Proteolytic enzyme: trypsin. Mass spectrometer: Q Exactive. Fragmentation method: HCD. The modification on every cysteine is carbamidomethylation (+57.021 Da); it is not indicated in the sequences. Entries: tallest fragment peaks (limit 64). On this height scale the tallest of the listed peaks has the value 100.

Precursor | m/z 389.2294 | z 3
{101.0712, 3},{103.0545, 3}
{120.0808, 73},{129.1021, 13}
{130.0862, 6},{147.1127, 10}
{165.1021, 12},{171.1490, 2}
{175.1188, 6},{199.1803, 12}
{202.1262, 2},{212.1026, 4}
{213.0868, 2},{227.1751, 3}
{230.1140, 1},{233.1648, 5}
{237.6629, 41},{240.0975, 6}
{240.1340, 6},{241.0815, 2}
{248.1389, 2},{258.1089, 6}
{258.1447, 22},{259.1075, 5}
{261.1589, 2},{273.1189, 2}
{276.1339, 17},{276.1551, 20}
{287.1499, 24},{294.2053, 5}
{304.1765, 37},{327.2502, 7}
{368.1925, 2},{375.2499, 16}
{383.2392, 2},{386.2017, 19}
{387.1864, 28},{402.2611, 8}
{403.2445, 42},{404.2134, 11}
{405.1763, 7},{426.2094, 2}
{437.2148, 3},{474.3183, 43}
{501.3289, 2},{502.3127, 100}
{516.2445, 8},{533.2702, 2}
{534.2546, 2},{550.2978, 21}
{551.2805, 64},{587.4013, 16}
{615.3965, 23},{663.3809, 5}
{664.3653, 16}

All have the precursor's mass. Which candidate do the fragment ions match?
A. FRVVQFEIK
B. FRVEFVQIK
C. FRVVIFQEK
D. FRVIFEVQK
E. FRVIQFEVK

It is C, FRVVIFQEK. The b and y ions that match come to 6 for A, 4 for B, 10 for C, 4 for D and 4 for E.

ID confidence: almost certain
Fragment matches: 502.3127 b4, 120.0808 imm. F, 551.2805 y4, 474.3183 a4, 403.2445 b3, 304.1765 b2, 387.1864 y3-NH3, 287.1499 b2-NH3, 615.3965 b5, 258.1447 y2-H2O, 276.1551 y2, 386.2017 y3-H2O, 276.1339 int(FQ), 375.2499 a3, 587.4013 a5, 664.3653 y5, 129.1021 y1-H2O, 404.2134 y3, 147.1127 y1, 405.1763 int(FQE), 258.1089 int(QE), 130.0862 y1-NH3, 240.0975 int(QE-H2O), 233.1648 int(IF-CO), 101.0712 imm. Q, 533.2702 y4-H2O, 261.1589 int(IF), 202.1262 b3 2+, 248.1389 int(FQ-CO), 534.2546 y4-NH3, 230.1140 int(QE-CO)